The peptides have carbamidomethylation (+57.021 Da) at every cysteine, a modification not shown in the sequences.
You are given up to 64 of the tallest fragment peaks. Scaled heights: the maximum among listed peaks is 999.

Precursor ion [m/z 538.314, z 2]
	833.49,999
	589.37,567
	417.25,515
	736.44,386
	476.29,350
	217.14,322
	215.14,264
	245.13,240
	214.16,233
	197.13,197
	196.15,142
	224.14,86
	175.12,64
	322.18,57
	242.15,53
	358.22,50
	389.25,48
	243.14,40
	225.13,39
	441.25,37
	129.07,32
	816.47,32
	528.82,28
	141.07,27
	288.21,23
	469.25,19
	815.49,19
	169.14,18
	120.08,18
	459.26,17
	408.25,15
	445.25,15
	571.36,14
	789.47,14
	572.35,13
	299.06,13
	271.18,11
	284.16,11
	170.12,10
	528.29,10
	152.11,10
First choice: Q(deam)LPFLSTLR 0.90; or QLPFLSTLR as its M+1 isotope 0.10
Modified residues: deamidation on Q1; Elemental formula: C50H82N12O14; Explained intensity: 82%; Bonds covered: 7 of 8; Protein match: Spermatogenesis-associated protein 20 (SPATA20, Q8TB22); Protein positions: 746-754; Observed mass: 1074.613 Da
Annotation (first sequence): 120.08 is imm. F, 175.12 is y1, 215.14 is a2, 217.14 is internal-PF-CO, 225.13 is b2-H2O, 243.14 is b2, 245.13 is internal-PF, 271.18 is y2-NH3, 288.21 is y2, 322.18 is b3-H2O, 358.22 is internal-LPF, 389.25 is y3, 408.25 is y7-H2O^2, 417.25 is y7^2, 445.25 is internal-PFLS, 459.26 is y4-NH3, 469.25 is b4-H2O, 476.29 is y4, 571.36 is y5-H2O, 572.35 is y5-NH3, 589.37 is y5, 736.44 is y6, 815.49 is y7-H2O, 816.47 is y7-NH3, 833.49 is y7

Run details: Source species: Homo sapiens. The enzyme used for digestion was trypsin. Fragmentation type: HCD.